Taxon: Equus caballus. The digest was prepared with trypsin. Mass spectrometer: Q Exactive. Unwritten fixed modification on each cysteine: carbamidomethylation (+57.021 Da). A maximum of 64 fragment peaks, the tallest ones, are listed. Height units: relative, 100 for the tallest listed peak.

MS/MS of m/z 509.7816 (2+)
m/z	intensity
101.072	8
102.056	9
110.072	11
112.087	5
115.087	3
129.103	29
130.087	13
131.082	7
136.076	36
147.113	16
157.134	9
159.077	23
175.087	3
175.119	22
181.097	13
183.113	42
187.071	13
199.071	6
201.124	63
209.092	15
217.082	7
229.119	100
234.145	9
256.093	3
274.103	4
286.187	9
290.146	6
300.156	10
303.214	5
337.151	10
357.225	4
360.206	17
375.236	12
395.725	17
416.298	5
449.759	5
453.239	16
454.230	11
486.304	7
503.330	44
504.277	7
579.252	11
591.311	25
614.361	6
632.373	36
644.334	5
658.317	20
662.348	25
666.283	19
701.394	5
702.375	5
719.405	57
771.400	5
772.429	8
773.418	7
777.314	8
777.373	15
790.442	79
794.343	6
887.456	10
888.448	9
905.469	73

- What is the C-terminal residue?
  It is lysine (K).

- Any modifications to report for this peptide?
  No, none.

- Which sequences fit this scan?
  LDASESLRK, 99%

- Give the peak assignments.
  m/z 102.06: imm. E
m/z 112.09: imm. R-NH3
m/z 129.10: y1-H2O+
m/z 130.09: y1-NH3+
m/z 131.08: internal AS-CO
m/z 147.11: y1+
m/z 159.08: internal AS
m/z 187.07: internal DA
m/z 199.07: internal SE-H2O
m/z 201.12: a2+
m/z 217.08: internal SE
m/z 229.12: b2+
m/z 256.09: internal DAS-H2O
m/z 274.10: internal DAS
m/z 286.19: y2-NH3+
m/z 300.16: b3+
m/z 303.21: y2+
m/z 357.23: internal SLR
m/z 360.21: y6++
m/z 395.73: y7++
m/z 416.30: y3+
m/z 453.24: y8++
m/z 486.30: y4-NH3+
m/z 503.33: y4+
m/z 614.36: y5-H2O+
m/z 632.37: y5+
m/z 701.39: y6-H2O+
m/z 702.38: y6-NH3+
m/z 719.41: y6+
m/z 772.43: y7-H2O+
m/z 773.42: y7-NH3+
m/z 790.44: y7+
m/z 887.46: y8-H2O+
m/z 888.45: y8-NH3+
m/z 905.47: y8+